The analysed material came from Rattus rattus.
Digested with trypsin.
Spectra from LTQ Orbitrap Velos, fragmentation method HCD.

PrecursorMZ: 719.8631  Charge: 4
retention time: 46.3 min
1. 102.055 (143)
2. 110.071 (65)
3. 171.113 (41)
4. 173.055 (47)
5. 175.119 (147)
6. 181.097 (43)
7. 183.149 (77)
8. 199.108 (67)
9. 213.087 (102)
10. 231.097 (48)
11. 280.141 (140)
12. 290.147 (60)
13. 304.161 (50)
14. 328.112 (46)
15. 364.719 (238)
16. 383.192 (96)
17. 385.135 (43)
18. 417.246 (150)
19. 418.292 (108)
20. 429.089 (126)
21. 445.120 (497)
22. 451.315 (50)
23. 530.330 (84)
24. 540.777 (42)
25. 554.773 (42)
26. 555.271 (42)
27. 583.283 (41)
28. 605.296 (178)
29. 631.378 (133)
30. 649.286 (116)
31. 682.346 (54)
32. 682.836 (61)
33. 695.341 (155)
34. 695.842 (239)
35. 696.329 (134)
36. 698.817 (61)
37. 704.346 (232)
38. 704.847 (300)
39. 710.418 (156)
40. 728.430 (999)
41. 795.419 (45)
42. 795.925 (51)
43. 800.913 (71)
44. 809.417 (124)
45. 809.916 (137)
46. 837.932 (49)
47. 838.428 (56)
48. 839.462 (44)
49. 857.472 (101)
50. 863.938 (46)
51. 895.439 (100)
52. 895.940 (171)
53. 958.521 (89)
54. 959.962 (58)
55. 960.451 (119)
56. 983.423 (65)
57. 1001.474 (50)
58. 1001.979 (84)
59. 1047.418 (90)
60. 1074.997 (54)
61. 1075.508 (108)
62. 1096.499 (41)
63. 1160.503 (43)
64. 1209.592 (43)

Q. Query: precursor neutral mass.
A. 2875.423 Da, calculated as (m/z − 1.00728) × 4.

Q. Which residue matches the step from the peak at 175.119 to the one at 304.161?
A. The interval measures 129.042 and matches glutamate (E), residue mass 129.043.

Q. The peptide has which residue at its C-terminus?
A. Arginine, i.e. R.

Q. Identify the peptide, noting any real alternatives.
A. [iTRAQ8plex]-LYDM[Oxidation]QHTPTPIGDETEPTIIER, probability 0.99

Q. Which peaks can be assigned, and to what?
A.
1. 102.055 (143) immonium E
2. 110.071 (65) immonium H
3. 171.113 (41) internal-IG
4. 173.055 (47) internal-GD
5. 175.119 (147) y1
6. 181.097 (43) internal-TP-H2O
7. 183.149 (77) ?
8. 199.108 (67) internal-TP
9. 213.087 (102) internal-ET-H2O
10. 231.097 (48) internal-ET
11. 280.141 (140) ?
12. 290.147 (60) ?
13. 304.161 (50) y2
14. 328.112 (46) ?
15. 364.719 (238) y6++
16. 383.192 (96) internal-PIGD
17. 385.135 (43) ?
18. 417.246 (150) y3
19. 418.292 (108) b1
20. 429.089 (126) ?
21. 445.120 (497) ?
22. 451.315 (50) ?
23. 530.330 (84) y4
24. 540.777 (42) ?
25. 554.773 (42) b6++
26. 555.271 (42) b6++ isotope
27. 583.283 (41) ?
28. 605.296 (178) b7++
29. 631.378 (133) y5
30. 649.286 (116) ?
31. 682.346 (54) ?
32. 682.836 (61) ?
33. 695.341 (155) b9-H2O++
34. 695.842 (239) b9-H2O++ isotope
35. 696.329 (134) ?
36. 698.817 (61) ?
37. 704.346 (232) b9++
38. 704.847 (300) b9++ isotope
39. 710.418 (156) y6-H2O
40. 728.430 (999) y6
41. 795.419 (45) ?
42. 795.925 (51) ?
43. 800.913 (71) ?
44. 809.417 (124) b11++
45. 809.916 (137) b11++ isotope
46. 837.932 (49) b12++
47. 838.428 (56) b12++ isotope
48. 839.462 (44) y7-H2O
49. 857.472 (101) y7
50. 863.938 (46) ?
51. 895.439 (100) b13++
52. 895.940 (171) b13++ isotope
53. 958.521 (89) y8
54. 959.962 (58) b14++
55. 960.451 (119) b14++ isotope
56. 983.423 (65) ?
57. 1001.474 (50) b15-H2O++
58. 1001.979 (84) b15-NH3++
59. 1047.418 (90) ?
60. 1074.997 (54) b16++
61. 1075.508 (108) b16++ isotope
62. 1096.499 (41) ?
63. 1160.503 (43) ?
64. 1209.592 (43) b7

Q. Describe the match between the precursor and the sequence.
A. The m/z should be 719.8627 in theory, so the error is +0.6 ppm.

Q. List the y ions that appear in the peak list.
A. y1, y2, y3, y4, y5, y6, y7 and y8.

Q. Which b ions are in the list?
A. b1, b6, b7, b9, b11, b12, b13, b14 and b16.